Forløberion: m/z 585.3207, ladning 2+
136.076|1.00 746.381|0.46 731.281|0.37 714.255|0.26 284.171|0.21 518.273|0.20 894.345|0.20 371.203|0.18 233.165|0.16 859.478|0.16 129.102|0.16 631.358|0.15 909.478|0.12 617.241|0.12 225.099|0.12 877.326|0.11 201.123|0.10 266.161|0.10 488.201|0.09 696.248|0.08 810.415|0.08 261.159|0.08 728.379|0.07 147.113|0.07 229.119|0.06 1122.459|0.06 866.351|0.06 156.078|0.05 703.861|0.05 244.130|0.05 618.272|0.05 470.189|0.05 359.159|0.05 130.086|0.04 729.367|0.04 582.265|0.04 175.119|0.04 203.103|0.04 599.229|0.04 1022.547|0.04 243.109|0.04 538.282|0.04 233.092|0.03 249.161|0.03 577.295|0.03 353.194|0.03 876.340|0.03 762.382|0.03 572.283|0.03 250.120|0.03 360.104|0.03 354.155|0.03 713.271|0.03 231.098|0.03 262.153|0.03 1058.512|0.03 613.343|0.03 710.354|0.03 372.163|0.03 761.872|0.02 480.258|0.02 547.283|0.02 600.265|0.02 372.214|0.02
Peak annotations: 129.102 y1-H2O; 130.086 y1-NH3; 147.113 y1; 233.165 a2; 261.159 b2; 353.194 y5-H2O++; 480.258 y3; 810.415 y6; 909.478 y7; 1022.547 y8
Possible peptides:
1. FLVSDKFWK (90%)
Chemical formula: C59H84N12O13; Explained intensity: 13%; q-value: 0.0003; Protein match: Dipeptidyl peptidase 2 (Dpp7, Q9ET22); Residues: 67-75; Protein's organism: Mus musculus; Measured neutral mass: 1168.627 Da; Residues whose order the peaks leave open: S4-K6, F7-W8
Likely co-fragmented peptide: KDDEENYLDLFSHK/3 at m/z 584.94, with 244.130 b2; 284.171 y2; 371.203 y3; 518.273 y4; 617.241 b5; 631.358 y5; 731.281 b6; 746.381 y6; 894.345 b7; 1122.459 b9

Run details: This sample is of Mus musculus origin. Digest: trypsin. Acquisition: HCD on Orbitrap Exploris 480.